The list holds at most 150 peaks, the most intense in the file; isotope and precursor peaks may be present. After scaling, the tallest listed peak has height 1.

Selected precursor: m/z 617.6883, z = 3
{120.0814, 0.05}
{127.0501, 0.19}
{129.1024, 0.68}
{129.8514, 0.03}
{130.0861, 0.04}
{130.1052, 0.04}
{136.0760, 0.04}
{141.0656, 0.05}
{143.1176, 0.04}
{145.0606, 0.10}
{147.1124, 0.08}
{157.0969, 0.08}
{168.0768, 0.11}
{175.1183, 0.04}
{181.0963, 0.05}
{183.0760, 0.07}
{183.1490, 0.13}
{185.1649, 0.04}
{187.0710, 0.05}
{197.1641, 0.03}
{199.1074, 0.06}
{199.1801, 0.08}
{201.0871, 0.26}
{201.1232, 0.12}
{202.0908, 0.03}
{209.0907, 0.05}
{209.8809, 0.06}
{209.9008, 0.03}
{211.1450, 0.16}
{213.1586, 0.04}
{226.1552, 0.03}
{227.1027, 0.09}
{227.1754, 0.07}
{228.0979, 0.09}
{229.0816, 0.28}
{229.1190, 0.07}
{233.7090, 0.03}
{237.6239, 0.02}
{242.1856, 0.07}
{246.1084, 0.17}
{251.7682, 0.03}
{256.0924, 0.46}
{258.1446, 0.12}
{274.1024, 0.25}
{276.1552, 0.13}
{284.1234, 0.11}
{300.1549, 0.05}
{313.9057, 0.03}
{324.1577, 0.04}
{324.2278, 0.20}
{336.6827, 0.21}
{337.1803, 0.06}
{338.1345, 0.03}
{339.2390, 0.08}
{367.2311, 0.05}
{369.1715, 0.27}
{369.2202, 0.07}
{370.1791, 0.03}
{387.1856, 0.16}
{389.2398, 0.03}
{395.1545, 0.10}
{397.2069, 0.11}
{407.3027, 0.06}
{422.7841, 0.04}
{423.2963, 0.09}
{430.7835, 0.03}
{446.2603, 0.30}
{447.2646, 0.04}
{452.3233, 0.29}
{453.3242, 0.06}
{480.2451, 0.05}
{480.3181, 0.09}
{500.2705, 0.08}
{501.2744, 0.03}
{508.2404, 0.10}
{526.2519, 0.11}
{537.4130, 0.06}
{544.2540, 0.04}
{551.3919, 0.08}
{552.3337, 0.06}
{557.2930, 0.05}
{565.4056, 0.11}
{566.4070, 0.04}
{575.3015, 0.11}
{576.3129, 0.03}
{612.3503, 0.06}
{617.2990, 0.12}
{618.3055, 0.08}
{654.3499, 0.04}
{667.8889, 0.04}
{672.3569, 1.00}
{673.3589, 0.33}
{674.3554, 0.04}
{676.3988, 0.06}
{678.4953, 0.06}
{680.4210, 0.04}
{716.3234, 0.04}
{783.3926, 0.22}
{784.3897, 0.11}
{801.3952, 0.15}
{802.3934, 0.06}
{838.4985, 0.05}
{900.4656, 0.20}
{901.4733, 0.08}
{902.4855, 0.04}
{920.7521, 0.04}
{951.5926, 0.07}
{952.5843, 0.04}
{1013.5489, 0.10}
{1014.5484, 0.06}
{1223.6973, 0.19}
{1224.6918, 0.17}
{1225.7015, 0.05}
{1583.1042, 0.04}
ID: [+57.0215]-DTIIKPLLVEPEGLEK, probability 65%; D[+57.0215]TIIKPLLVEPEGLEK, probability 10%
The doubt is over which residue is modified.
Fragment annotation, assuming the first: 129.1024 (y1-H2O), 130.0861 (y1-NH3), 130.1052 (y1-H2O isotope), 145.0606 (a1), 147.1124 (y1), 183.1490 (int(PL-CO)), 185.1649 (int(LV-CO)), 187.0710 (int(EG)), 199.1074 (int(EP-CO)), 199.1801 (int(II-CO)), 201.1232 (int(VE-CO)), 209.0907 (int(EP-H2O)), 211.1450 (int(PL)), 213.1586 (int(LV)), 226.1552 (int(KP)), 227.1027 (int(EP)), 227.1754 (int(II)), 229.1190 (int(VE)), 242.1856 (int(IK)), 246.1084 (a2), 256.0924 (b2-H2O), 258.1446 (y2-H2O), 274.1024 (b2), 276.1552 (y2), 284.1234 (int(PEG)), 300.1549 (int(EGL)), 324.2278 (int(PLL)), 336.6827 (y6++), 339.2390 (int(IKP)), 369.1715 (b3-H2O), 387.1856 (b3), 389.2398 (y3), 397.2069 (int(PEGL)), 423.2963 (int(PLLV)), 446.2603 (y4), 447.2646 (y4 isotope), 452.3233 (int(IIKP)), 453.3242 (int(IIKP) isotope), 500.2705 (b4), 501.2744 (b4 isotope), 526.2519 (int(PEGLE)), 557.2930 (y5-H2O), 575.3015 (y5), 612.3503 (y11++), 654.3499 (y6-H2O), 667.8889 (y12-NH3++), 672.3569 (y6), 673.3589 (y6 isotope), 676.3988 (y12++), 783.3926 (y7-H2O), 784.3897 (y7-H2O isotope), 801.3952 (y7), 802.3934 (y7 isotope), 838.4985 (b7), 900.4656 (y8), 901.4733 (y8 isotope), 951.5926 (b8), 1013.5489 (y9), 1014.5484 (y9 isotope), 1223.6973 (y11), 1224.6918 (y11 isotope), 1225.7015 (y11 2nd isotope)

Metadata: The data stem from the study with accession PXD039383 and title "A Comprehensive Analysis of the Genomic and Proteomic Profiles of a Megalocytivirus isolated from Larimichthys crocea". The sample comes from Megalocytivirus sp. Sample conditions: strain: FD201807; material: supernatant of virus-infected cells; genome: OQ475017. Proteins were subjected to digestion with trypsin. Acquisition: HCD on Q Exactive HF.